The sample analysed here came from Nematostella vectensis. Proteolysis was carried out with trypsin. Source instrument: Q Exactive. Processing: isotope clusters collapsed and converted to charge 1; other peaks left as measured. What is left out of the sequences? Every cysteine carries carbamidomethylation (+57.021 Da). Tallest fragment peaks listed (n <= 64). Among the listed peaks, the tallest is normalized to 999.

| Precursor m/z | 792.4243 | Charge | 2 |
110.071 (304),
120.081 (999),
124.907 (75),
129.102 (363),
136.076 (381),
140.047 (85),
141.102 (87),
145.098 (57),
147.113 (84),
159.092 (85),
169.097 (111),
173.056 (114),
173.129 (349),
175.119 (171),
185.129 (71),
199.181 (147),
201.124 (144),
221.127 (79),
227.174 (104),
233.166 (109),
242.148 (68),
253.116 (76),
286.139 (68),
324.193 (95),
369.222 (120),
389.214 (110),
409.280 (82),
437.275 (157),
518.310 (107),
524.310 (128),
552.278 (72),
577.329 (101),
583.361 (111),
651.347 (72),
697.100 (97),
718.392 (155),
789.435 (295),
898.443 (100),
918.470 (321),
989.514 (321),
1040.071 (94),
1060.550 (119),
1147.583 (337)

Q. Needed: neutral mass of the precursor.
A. First m/z − 1.00728, then × 2: 1582.834 Da.

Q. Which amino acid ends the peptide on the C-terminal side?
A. Arginine, written R.

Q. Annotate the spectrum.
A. y1 +R at 175.119; y4 +MIV at 518.310; y6 +AE at 718.392; y7 +A at 789.435; y8 +E at 918.470; y9 +A at 989.514; y10 +A at 1060.550; y11 +S at 1147.583; b3 +[Gln->pyro-Glu]-QVL at 324.193; b4 +L at 437.275; b5 +S at 524.310; b6-H2O at 577.329; a4 at 409.280

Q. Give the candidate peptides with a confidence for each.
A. [Gln->pyro-Glu]-QVLLSAAEAAEMIVR, probability 99%

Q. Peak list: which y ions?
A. y1, y4, y6, y7, y8, y9, y10 and y11.